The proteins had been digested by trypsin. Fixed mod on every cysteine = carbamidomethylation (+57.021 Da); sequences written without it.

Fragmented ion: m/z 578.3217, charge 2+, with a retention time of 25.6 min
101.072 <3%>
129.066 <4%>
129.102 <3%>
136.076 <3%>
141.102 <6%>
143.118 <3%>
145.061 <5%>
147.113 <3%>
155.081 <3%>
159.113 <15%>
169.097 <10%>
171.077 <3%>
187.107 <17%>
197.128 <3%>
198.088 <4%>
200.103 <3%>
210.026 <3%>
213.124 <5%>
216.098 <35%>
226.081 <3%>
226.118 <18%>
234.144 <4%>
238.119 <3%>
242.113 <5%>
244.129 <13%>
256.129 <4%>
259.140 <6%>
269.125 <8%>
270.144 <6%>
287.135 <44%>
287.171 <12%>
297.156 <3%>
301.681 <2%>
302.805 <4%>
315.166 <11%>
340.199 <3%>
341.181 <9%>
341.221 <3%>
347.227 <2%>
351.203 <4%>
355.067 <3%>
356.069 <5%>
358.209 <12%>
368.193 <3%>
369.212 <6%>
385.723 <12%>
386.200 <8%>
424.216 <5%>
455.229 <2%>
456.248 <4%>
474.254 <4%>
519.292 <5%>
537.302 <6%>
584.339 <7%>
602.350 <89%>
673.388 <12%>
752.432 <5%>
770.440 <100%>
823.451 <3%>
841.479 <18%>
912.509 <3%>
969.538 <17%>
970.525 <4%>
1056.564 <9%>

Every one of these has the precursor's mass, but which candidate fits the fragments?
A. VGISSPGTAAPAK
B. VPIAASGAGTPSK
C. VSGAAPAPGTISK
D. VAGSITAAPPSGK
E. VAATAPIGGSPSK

Select C (VSGAAPAPGTISK). b and y ions matched in the spectrum: 2 for A, 4 for B, 16 for C, 4 for D and 3 for E.

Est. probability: 99%
Interpreted peaks: int GA-CO 101.072, int GA 129.066, y1-H2O 129.102, int SG 145.061, y1 147.113, int PG 155.081, a2 159.113, b2-H2O 169.097, b2 187.107, int SGA-H2O 198.088, int GAA 200.103, int SGA 216.098, b3-H2O 226.118, y2 234.144, int PGT-H2O 238.119, b3 244.129, int PGT 256.129, int SGAA 287.135, a4 287.171, b4-H2O 297.156, y6(2+) 301.681, b4 315.166, y3 347.227, a5 358.209, b5-H2O 368.193, int PGTI 369.212, y8(2+) 385.723, b5 386.200, int PAPGT 424.216, int PGTIS 456.248, int PAPGTI 537.302, y6-H2O 584.339, y6 602.350, y7 673.388, y8-H2O 752.432, y8 770.440, y9 841.479, y10 912.509, y11 969.538, y12 1056.564